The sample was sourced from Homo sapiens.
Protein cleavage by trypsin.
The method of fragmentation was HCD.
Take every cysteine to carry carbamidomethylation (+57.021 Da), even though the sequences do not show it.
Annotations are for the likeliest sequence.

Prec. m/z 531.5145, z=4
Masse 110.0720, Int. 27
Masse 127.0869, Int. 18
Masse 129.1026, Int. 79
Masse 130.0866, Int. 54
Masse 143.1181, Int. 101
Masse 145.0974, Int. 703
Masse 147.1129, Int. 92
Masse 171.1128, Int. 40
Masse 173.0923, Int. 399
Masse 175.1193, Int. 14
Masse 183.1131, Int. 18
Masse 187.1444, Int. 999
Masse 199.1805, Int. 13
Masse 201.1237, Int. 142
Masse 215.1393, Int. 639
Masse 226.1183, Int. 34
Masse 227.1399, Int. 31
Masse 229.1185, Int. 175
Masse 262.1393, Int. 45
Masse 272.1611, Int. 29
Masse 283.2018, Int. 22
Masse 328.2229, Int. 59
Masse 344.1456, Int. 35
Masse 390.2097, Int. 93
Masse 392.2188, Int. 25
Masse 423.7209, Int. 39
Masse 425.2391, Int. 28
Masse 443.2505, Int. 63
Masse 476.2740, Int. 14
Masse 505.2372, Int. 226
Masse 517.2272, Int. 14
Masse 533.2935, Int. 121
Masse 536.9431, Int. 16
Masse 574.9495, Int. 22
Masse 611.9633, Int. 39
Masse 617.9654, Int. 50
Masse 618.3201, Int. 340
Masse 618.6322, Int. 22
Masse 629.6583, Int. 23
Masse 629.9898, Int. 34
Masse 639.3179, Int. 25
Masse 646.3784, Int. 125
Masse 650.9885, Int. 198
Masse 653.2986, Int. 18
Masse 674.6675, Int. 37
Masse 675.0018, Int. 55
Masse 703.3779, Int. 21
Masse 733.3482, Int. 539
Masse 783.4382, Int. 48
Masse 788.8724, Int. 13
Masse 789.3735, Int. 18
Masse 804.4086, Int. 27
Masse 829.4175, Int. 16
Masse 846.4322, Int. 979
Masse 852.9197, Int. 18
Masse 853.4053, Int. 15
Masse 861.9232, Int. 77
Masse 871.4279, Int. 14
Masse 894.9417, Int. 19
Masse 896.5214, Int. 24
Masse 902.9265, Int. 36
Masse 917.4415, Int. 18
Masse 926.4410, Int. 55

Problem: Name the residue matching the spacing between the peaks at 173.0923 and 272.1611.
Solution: The gap amounts to 99.0688; the matching residue is valine (V) at residue mass 99.0684.

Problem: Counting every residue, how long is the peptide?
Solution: Residue count: 19.

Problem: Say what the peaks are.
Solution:
* 147.1129 = y1 +K
* 262.1393 = y2 +D
* 476.2740 = y4 +TL
* 533.2935 = y5 +G
* 646.3784 = y6 +I
* 783.4382 = y7 +H
* 392.2188 = y7^2
* 896.5214 = y8 +L
* 703.3779 = y12^2
* 804.4086 = y14^2 +SD
* 861.9232 = y15^2 +D
* 574.9495 = y15^3
* 926.4410 = y16^2 +E
* 617.9654 = y16^3
* 650.9885 = y17^3 +V
* 674.6675 = y18^3 +A
* 173.0923 = b2 +TA
* 272.1611 = b3 +V
* 129.1026 = y1-18
* 130.0866 = y1-17
* 852.9197 = y15-18^2
* 853.4053 = y15-17^2
* 917.4415 = y16-18^2
* 145.0974 = a2
* 344.1456 = internal-VED
* 110.0720 = imm H
* 675.0018 = y18^3 M+1

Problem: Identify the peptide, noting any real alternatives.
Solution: TAVEDSDKAYM(+15.99)LHIGTLDK
ID confidence: 99%

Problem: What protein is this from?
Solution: Proline-serine-threonine phosphatase-interacting protein 2 (PSTPIP2, Q9H939), residues 182 to 200.

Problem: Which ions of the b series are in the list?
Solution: b2 and b3.

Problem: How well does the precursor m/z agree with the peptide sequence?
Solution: The mass error is +1.7 ppm, as the calculated m/z is 531.5136.